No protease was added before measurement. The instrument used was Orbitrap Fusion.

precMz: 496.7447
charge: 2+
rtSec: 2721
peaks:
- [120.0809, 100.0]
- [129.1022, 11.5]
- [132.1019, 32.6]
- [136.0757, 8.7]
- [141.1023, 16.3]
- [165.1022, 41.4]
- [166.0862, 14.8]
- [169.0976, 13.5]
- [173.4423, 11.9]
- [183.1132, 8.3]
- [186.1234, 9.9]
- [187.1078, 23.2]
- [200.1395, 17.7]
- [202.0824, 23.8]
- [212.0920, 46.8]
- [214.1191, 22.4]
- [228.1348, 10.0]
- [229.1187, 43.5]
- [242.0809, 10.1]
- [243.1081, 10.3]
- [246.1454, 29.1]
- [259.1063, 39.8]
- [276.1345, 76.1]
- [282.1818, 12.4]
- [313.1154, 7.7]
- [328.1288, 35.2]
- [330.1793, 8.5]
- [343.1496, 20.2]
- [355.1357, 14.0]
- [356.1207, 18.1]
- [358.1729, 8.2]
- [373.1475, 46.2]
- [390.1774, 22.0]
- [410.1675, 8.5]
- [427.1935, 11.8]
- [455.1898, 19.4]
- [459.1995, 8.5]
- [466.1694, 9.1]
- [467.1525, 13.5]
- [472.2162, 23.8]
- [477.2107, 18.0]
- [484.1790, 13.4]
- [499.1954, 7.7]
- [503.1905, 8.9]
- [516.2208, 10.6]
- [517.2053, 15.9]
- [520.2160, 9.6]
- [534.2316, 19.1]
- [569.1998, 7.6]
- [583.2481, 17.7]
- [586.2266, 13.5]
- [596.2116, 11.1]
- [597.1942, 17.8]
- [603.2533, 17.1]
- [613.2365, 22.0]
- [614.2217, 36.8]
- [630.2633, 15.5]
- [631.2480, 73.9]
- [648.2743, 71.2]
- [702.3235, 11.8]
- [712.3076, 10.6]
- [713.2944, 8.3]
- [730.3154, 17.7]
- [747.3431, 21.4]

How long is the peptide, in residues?
Residue count: 9.

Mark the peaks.
120.08 = imm(F); 276.13 = b2; 631.25 = b6-NH3; 648.27 = b6; 373.15 = b3-NH3; 229.12 = y2-NH3; 259.11 = b2-NH3; 132.10 = y1; 246.15 = y2; 202.08 = int NS; 214.12 = int NV; 390.18 = b3; 747.34 = b7; 534.23 = b5; 477.21 = b4; 730.32 = b7-NH3; 517.21 = b5-NH3; 630.26 = b6-H2O; 516.22 = b5-H2O; 243.11 = int QN; 228.13 = y2-H2O; 186.12 = int NV-CO; 459.20 = b4-H2O; 358.17 = int SGNV

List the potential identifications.
1. FQNSGNVNL	very strong, 99%

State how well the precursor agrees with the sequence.
Calc. m/z 496.7434, error +2.6 ppm.

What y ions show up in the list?
y1 and y2.